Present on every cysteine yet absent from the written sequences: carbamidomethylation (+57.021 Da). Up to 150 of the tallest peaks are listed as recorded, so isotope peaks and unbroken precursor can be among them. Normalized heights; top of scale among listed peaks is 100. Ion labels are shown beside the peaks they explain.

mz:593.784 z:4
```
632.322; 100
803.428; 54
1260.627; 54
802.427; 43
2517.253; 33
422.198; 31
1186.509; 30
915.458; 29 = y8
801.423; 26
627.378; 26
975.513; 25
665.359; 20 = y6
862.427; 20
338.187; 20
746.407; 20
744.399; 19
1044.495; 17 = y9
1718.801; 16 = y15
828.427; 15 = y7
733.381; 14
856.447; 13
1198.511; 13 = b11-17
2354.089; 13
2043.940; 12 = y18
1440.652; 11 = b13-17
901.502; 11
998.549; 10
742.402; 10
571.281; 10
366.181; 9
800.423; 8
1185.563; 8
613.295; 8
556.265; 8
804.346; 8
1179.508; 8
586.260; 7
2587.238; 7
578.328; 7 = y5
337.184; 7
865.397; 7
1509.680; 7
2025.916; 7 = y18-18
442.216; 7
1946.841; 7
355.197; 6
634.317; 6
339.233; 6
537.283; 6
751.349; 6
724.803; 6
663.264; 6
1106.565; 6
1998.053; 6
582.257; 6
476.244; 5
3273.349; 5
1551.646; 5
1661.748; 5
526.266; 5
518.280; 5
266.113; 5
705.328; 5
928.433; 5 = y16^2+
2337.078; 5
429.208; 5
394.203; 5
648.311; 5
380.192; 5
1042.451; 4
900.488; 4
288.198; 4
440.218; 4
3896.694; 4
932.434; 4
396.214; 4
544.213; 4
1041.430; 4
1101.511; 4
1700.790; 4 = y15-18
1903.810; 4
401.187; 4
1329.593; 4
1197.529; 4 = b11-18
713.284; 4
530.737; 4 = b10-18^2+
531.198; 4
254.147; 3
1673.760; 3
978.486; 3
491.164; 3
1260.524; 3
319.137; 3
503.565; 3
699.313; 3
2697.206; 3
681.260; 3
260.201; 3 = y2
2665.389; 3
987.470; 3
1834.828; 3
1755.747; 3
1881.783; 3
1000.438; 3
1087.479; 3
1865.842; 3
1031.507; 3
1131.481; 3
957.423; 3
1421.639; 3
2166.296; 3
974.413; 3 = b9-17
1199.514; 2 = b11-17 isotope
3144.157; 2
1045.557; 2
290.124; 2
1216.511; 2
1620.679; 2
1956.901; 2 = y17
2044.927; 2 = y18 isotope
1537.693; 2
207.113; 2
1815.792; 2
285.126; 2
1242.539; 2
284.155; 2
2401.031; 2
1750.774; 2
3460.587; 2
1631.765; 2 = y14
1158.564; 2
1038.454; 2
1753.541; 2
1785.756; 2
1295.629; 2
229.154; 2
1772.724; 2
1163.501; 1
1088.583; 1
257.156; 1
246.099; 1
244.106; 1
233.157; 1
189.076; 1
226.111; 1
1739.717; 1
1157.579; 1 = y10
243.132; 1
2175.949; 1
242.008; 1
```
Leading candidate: QSISTHSSYSHLESYSGNFLK (fairly confident, 90%)
Modified residues: none
Calculated monoisotopic mass: 2371.1081 Da
Share of listed intensity explained: 15%
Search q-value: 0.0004
Source protein: Collagen alpha-5(VI) chain (Col6a5, A6H584)
Position in protein: 423-443
Taxon: Mus musculus
Precursor neutral mass: 2371.107 Da

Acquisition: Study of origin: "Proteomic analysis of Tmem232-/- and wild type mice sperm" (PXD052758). The analysed material came from Mus musculus. Sample conditions: material: sperm from caudal epididymis; time: 8 weeks old; multiplexed genotypes: Tmem232 knockout and wild type. The sample was digested using trypsin. The instrument in this experiment was timsTOF Pro. Where isotope peaks gave a fragment's charge, it was converted to its singly charged m/z.